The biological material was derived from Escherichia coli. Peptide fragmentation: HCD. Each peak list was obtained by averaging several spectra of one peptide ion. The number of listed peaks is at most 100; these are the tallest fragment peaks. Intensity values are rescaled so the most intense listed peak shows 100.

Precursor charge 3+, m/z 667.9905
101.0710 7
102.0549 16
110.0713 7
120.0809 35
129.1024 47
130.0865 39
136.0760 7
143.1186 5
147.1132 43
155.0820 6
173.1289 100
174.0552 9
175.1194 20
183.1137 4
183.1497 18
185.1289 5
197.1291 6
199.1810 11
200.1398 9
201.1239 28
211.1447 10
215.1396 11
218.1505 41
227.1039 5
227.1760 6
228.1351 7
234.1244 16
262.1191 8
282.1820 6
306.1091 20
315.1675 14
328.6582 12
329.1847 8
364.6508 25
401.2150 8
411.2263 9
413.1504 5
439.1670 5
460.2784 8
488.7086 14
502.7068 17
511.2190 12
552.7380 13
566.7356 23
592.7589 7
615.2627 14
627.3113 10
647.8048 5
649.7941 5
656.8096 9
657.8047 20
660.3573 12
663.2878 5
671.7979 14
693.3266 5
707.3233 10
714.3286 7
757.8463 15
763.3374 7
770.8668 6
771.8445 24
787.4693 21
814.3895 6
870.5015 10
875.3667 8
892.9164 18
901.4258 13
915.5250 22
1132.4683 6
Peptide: SLNFLDFEQPIAELEAK with a potassium ion in place of a proton (+37.956 Da) (unlocalised), firm
From protein: Acetyl-coenzyme A carboxylase carboxyl transferase subunit alpha (accA, P0ABD5)
Protein positions: 2-18
Taxon: Escherichia coli
Fragment annotation: 101.0710 is imm(Q), 102.0549 is imm(E), 120.0809 is imm(F), 129.1024 is y1-H2O, 130.0865 is y1-NH3, 147.1132 is y1, 173.1289 is a2, 183.1137 is b2-H2O, 200.1398 is y2-H2O, 201.1239 is b2, 218.1505 is y2, 282.1820 is int. PIA, 315.1675 is b3, 329.1847 is y3-H2O, 411.2263 is int. PIAE, 460.2784 is y4, 660.3573 is y6, 714.3286 is y12++, 770.8668 is y13++, 870.5015 is y8, 875.3667 is b7, 892.9164 is y15-NH3++, 901.4258 is y15++, 1132.4683 is b9